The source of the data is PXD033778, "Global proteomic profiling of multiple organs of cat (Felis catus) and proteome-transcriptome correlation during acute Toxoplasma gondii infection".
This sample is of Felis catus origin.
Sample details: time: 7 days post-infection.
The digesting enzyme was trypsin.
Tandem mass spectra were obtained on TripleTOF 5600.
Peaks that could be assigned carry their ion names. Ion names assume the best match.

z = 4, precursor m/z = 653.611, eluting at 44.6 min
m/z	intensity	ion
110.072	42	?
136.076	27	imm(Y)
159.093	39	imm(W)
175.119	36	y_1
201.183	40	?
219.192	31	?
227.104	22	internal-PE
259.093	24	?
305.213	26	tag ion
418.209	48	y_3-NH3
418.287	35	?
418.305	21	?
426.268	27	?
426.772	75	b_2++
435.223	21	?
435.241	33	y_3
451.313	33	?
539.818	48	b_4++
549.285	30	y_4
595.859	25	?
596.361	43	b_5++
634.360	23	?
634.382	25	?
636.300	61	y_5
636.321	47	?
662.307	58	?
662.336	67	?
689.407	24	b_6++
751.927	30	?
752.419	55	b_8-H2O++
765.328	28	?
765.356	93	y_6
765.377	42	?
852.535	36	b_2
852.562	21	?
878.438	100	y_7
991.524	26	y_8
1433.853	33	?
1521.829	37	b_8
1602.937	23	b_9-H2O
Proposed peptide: (itraq8)-K(itraq8)DPELWGSVLLESNPYR [0.99]
Modified residues: an iTRAQ 8-plex tag on the N-terminus and an iTRAQ 8-plex tag on K1 | Formula: C105[13C]14H187N29[15N]2O34 | Intensity explained: 57% | Species: Felis catus | Observed mass: 2610.415 Da